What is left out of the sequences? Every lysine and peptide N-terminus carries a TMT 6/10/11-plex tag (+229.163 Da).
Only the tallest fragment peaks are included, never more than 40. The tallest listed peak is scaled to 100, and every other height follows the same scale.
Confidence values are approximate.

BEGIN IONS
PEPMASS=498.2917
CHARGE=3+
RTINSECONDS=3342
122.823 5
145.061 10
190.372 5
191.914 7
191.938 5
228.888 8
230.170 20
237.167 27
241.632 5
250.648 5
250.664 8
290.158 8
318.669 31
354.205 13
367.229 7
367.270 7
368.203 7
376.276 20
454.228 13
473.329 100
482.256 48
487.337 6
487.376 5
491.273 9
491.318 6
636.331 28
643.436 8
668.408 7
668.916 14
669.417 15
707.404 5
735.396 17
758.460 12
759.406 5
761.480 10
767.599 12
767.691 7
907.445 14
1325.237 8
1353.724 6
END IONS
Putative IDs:
1) HDPGVN(+0.98)GLPK, confident
Modified residues: deamidation on N6
Formula: C61[13C]8H111N15[15N]2O19
Monoisotopic mass: 1491.8451 Da
Mass error: +5.5 ppm
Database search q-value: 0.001
Peak annotations: 376.276 (y1), 473.329 (y2), 237.167 (y2²⁺), 643.436 (y4), 758.460 (y5), 367.229 (b1), 482.256 (b2), 241.632 (b2²⁺), 290.158 (b3²⁺), 636.331 (b4), 318.669 (b4²⁺), 735.396 (b5), 368.203 (b5²⁺), 907.445 (b7), 454.228 (b7²⁺), 707.404 (a5), 230.170 (intact tag)

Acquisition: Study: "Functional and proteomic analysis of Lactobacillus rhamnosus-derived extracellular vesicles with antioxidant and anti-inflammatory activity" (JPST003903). Biological source: Lacticaseibacillus rhamnosus. Conditions of this sample: strain: BS-Pro-8 (KCTC 15876BP); material: bacterial vesicles (extracellular vesicles and cell-derived vesicles, pooled); method: TMT 6-plex, nano-LC C18, Orbitrap Exploris 480; tmt channels: extracellular vesicles and cell-derived vesicles. Enzyme: trypsin. MS/MS fragmentation: HCD.